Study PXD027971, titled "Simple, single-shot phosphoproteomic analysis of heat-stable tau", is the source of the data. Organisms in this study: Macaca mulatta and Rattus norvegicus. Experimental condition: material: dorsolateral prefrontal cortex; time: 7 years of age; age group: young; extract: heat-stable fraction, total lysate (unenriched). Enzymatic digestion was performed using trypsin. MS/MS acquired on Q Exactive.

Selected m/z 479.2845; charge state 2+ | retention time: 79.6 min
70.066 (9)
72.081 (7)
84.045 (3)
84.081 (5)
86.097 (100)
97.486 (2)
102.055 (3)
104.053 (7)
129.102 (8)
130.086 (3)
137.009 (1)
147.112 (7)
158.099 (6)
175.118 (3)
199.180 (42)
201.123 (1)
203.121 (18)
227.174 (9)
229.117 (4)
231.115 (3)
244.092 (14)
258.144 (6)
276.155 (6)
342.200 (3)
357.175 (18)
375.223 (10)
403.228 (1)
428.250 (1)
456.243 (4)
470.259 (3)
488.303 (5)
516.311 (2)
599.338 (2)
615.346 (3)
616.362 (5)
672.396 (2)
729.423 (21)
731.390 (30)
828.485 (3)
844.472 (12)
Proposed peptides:
* LLDQIVEK: 99%
Modified residues: none
Share of listed intensity explained: 79%
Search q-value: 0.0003
Precursor neutral mass: 956.554 Da
Stretches of unproven order: none
Identified fragments: y1 = 147.11, y2 = 276.16, y3 = 375.22, y4 = 488.30, y5 = 616.36, y6 = 731.39, y7 = 844.47, b2 = 227.17, b3 = 342.20, b4 = 470.26, y1-H2O = 129.10, y1-NH3 = 130.09, y2-H2O = 258.14, y5-NH3 = 599.34, a2 = 199.18, int(LD-CO) = 201.12, int(LD) = 229.12, int(DQ) = 244.09, int(LDQ) = 357.18, int(DQIV) = 456.24, V immonium = 72.08, E-H2O immonium = 84.05, K-NH3 immonium = 84.08, L/I immonium = 86.10, E immonium = 102.06
Further peaks fit a co-eluting peptide: MVGGVLVER, 2+, precursor 480.27. Ions: y1 = 175.12, b2 = 231.12, y3 = 403.23, y4 = 516.31, y6 = 672.40, y7 = 729.42, y8 = 828.49